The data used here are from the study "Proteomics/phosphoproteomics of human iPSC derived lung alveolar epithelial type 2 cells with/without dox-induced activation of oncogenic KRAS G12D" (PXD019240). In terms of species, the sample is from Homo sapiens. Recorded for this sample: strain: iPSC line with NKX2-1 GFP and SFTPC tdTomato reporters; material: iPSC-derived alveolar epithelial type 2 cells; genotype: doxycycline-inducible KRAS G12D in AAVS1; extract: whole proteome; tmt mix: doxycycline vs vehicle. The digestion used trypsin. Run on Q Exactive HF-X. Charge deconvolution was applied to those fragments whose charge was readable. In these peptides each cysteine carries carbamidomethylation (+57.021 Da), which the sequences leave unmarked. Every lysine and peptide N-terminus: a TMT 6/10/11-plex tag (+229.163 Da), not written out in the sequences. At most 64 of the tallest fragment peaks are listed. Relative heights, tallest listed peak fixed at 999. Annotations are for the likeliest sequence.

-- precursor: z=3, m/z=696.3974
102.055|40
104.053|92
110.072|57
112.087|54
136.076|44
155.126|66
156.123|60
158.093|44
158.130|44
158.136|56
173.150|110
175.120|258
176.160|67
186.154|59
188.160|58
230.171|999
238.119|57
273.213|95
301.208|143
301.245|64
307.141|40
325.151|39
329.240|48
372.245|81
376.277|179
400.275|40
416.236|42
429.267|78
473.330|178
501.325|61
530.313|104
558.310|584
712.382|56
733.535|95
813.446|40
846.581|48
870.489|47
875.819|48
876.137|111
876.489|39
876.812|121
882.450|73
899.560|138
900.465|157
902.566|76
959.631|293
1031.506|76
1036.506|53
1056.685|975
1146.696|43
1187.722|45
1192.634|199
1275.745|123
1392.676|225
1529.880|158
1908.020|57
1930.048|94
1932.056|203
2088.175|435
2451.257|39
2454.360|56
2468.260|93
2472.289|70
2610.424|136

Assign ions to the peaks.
[(376.277, "y1"), (733.535, "y2"), (959.631, "y4"), (1056.685, "y5"), (1187.722, "y6"), (1529.880, "y10"), (301.208, "b1"), (372.245, "b2"), (429.267, "b3"), (558.310, "b4"), (712.382, "b6"), (900.465, "b8"), (1031.506, "b9"), (882.450, "b8-H2O"), (273.213, "a1"), (530.313, "a4"), (102.055, "immonium E"), (104.053, "immonium M"), (230.171, "tag ion")]

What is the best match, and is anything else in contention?
AAGEPGTSMPPEKK - 99%

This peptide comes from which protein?
E3 ubiquitin-protein ligase BRE1A (RNF20, Q5VTR2), residues 9 to 22.